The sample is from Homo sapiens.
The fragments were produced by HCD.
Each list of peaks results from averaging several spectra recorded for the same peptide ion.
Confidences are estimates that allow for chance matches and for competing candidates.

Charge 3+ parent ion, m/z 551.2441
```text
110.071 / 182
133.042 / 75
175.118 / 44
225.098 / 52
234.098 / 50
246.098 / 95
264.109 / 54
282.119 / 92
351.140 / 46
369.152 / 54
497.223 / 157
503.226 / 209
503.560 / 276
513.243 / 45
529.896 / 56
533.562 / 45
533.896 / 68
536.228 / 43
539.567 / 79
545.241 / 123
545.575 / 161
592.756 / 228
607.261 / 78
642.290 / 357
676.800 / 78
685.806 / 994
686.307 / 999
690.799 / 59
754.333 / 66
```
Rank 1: GSHSVC[Carbamidomethyl]GGFRAGSC[Carbamidomethyl]GR, 90%
Modified residues: carbamidomethylation on C6 and carbamidomethylation on C14 | Share of listed intensity explained: 87% | Bond coverage: 7 of 15 | Order not fixed by the main ion series: G1-S2, C6-R10, G12-G15
Peak assignments:
* 110.071 = imm(H)
* 133.042 = imm(C(cam))
* 175.118 = y1
* 225.098 = int SH
* 264.109 = b3-H2O
* 282.119 = b3
* 351.140 = b4-H2O
* 369.152 = b4
* 503.226 = y14³⁺
* 503.560 = y14³⁺+i
* 536.228 = y5
* 545.241 = prec-H2O³⁺
* 545.575 = prec-H2O³⁺+i
* 592.756 = y11²⁺
* 607.261 = y6
* 642.290 = y12²⁺
* 676.800 = y13-H2O²⁺
* 685.806 = y13²⁺
* 686.307 = y13²⁺+i
* 754.333 = y14²⁺